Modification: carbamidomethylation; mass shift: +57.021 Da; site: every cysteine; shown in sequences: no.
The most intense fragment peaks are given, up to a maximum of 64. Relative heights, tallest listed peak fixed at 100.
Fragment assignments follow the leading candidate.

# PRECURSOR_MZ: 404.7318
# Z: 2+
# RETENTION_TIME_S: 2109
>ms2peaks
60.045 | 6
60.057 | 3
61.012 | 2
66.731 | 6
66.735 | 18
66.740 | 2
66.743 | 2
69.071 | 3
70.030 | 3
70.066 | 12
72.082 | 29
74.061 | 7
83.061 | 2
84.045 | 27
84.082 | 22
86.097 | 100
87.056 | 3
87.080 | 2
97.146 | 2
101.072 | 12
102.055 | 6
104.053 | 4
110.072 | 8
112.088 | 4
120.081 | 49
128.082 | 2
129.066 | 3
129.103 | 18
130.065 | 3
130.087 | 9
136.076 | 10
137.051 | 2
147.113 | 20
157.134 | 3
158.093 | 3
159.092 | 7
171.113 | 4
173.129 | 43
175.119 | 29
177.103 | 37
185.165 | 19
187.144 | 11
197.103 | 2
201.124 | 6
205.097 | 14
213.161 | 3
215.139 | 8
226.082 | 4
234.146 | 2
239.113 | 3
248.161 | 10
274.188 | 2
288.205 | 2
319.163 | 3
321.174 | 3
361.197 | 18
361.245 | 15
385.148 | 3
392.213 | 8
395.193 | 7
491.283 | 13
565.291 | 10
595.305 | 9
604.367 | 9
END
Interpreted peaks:
* 147.113 = y1 +K
* 234.146 = y2 +S
* 321.174 = y3 +S
* 392.213 = y4 +A
* 491.283 = y5 +V
* 604.367 = y6 +L
* 205.097 = b2 +GF
* 129.103 = y1-H2O
* 130.087 = y1-NH3
* 177.103 = a2
* 171.113 = internal-VA
* 185.165 = internal-LV-CO
* 213.161 = internal-LV
* 60.045 = S immonium
* 72.082 = V immonium
* 84.082 = K-NH3 immonium
* 86.097 = L/I immonium
* 120.081 = F immonium
Match: GFLVASSK
How sure: secure, 99%
Next best: none in contention
Mass error: -0.0 ppm | Explained intensity: 51% | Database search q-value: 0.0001 | Taxon: Paracoccus denitrificans | Precursor neutral mass: 807.449 Da | Stretches of unproven order: G1-F2

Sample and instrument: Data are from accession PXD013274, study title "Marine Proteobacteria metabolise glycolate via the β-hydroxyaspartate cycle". The sample originates from Paracoccus denitrificans PD1222. Sample details: strain: PD1222; material: cells; time: mid-exponential phase; extract: SDS lysate, tryptic peptides (SP3). The digestion used trypsin. Analysis was carried out on Q Exactive.